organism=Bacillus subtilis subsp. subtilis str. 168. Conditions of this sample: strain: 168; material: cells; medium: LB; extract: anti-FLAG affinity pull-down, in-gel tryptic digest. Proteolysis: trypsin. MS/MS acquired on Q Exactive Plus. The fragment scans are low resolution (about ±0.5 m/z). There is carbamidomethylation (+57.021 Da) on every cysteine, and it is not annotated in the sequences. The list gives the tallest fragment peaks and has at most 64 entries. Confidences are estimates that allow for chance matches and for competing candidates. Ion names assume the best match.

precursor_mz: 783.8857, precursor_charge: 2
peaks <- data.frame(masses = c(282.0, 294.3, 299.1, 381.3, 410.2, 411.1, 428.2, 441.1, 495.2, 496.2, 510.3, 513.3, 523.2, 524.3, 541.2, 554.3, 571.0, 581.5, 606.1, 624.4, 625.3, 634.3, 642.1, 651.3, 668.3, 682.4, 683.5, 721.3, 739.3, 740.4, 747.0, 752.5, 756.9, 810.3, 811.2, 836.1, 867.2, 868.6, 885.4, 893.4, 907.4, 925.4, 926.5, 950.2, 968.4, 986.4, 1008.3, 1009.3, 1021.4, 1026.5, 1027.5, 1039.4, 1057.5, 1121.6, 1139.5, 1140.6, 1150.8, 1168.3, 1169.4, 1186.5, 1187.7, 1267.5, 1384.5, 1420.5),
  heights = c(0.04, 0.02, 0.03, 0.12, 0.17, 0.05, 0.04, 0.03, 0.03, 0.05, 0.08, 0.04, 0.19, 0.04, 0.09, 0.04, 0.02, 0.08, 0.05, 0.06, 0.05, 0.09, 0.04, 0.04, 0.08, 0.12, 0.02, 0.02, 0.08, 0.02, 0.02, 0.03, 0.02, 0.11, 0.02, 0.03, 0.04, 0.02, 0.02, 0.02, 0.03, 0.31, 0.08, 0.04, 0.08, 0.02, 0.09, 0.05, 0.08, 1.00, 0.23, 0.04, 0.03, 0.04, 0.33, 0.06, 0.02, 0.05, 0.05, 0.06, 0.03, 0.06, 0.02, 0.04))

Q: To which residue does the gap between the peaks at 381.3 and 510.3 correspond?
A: The interval measures 129.0 and matches glutamate (E), residue mass 129.0.

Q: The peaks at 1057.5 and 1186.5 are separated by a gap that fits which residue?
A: The gap equals 129.0 and corresponds to glutamate (E), which has a residue mass of 129.0.

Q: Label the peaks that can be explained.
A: y2 294.3; y3 381.3; y4 510.3; y5 581.5; y6 682.4; y7 810.3; y8 925.4; y9 1026.5; y10 1139.5; y11 1267.5; y11++ 634.3; b4 428.2; b5 541.2; b8 885.4; b9 986.4; b10 1057.5; b11 1186.5; y8-H2O 907.4; y9-H2O 1008.3; y10-H2O 1121.6; b4-H2O 410.2; b5-H2O 523.2; b6-H2O 624.4; b7-H2O 739.3; b9-H2O 968.4; b10-H2O 1039.4; b11-NH3 1169.4; a5 513.3; y6 isotope 683.5; y7 isotope 811.2; y8 isotope 926.5; y9-H2O isotope 1009.3; y9 isotope 1027.5; y10 isotope 1140.6; b11 isotope 1187.7

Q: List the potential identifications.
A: EGLQITDQTAESFK (99%)

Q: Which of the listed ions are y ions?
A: y2, y3, y4, y5, y6, y7, y8, y9, y10 and y11.

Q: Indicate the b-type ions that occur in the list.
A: b4, b5, b8, b9, b10 and b11.

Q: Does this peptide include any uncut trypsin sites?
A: No missed sites.

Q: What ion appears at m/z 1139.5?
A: You are looking at y10 at m/z 1139.5, which corresponds to the last 10 residues (ITDQTAESFK), charge 1+.